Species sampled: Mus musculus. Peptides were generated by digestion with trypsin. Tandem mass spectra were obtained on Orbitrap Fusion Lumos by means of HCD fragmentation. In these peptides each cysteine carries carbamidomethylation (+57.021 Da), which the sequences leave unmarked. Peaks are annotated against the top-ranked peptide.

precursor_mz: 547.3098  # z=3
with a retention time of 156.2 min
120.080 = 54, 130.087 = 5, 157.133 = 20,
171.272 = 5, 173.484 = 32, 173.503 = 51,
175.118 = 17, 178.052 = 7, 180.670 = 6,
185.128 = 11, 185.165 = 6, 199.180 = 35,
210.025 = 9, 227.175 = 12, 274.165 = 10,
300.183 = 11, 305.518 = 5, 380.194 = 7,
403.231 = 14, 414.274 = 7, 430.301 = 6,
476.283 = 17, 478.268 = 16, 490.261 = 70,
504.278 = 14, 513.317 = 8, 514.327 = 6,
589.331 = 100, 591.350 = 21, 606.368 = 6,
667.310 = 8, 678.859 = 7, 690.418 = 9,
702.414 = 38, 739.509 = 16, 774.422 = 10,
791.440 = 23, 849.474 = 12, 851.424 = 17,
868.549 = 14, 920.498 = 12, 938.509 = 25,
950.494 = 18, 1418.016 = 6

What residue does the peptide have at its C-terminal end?
R (arginine).

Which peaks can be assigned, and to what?
y(1) +R = 175.12; y(3) +VE = 403.23; y(4) +S = 490.26; y(5) +V = 589.33; y(6) +L = 702.41; y(7) +F = 849.47; y(13)(2+) = 678.86; b(2) +LL = 227.18; b(7) = 606.37; b(9) +AN = 791.44; b(10) +F = 938.51; b(9)-NH3 = 774.42; b(10)-H2O = 920.50; a(2) = 199.18; imm F = 120.08

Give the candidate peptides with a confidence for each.
LLGPGPAANFLVSVER (confidence 0.99)

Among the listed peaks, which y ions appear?
y1, y3, y4, y5, y6, y7 and y13.

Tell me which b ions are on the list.
b2, b7, b9 and b10.